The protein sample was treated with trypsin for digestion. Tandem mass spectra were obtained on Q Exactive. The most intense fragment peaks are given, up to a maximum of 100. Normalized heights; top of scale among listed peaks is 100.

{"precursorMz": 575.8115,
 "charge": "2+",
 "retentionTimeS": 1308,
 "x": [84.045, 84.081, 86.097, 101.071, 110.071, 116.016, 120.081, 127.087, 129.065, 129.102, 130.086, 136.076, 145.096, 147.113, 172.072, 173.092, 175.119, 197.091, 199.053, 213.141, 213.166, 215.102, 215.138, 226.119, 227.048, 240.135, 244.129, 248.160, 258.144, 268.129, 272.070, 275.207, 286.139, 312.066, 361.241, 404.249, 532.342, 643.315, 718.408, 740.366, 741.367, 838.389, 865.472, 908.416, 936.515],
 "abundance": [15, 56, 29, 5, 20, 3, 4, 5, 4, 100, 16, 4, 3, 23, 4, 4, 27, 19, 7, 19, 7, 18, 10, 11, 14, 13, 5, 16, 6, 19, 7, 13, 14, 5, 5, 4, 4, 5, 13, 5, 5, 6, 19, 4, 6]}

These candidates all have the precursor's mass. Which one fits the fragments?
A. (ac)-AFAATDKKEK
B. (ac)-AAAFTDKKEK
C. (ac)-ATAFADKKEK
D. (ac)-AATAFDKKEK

Select C ((ac)-ATAFADKKEK). Matched ions (b and y): 3 for A, 3 for B, 8 for C and 5 for D.

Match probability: 99%
Marked peaks: E-H2O immonium (84.045); K-NH3 immonium (84.081); F immonium (120.081); y1-H2O (129.102); y1-NH3 (130.086); y1 (147.113); b2-H2O (197.091); b2 (215.102); a3 (258.144); b3-H2O (268.129); b3 (286.139); y3 (404.249); y4 (532.342); y6 (718.408); y7 (865.472); y8 (936.515)